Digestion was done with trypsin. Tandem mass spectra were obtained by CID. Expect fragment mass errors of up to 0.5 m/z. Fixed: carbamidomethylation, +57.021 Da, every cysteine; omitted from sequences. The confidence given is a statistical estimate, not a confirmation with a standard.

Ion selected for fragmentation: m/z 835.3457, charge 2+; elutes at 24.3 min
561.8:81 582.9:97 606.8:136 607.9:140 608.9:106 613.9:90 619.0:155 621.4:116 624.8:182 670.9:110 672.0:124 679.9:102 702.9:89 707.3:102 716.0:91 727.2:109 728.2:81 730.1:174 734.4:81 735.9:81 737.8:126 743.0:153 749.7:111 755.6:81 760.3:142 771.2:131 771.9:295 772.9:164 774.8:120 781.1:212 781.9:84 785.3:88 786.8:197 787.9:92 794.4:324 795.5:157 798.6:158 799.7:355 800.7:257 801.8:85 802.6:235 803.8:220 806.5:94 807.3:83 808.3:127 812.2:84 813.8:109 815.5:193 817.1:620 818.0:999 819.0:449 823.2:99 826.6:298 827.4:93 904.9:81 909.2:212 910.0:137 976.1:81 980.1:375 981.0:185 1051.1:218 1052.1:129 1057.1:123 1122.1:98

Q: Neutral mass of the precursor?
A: 1668.677 Da, calculated as (m/z − 1.00728) × 2.

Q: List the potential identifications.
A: EEAMSAAADNQETM[+15.9949]R
Confidence: confident, 98%

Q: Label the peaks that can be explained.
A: b6 at 619.0; b7-H2O at 672.0; y5 at 679.9; b8-H2O at 743.0; y6 at 794.4; y6 isotope at 795.5; y7 at 909.2; y8 at 980.1; y8 isotope at 981.0; y9 at 1051.1; y9 isotope at 1052.1

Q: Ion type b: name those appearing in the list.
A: b6.

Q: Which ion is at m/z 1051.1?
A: The identity of the m/z 1051.1 peak is y9: the last 9 residues (AADNQETMR), charge 1+.

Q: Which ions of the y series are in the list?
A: y5, y6, y7, y8 and y9.

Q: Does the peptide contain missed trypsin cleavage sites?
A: None were missed.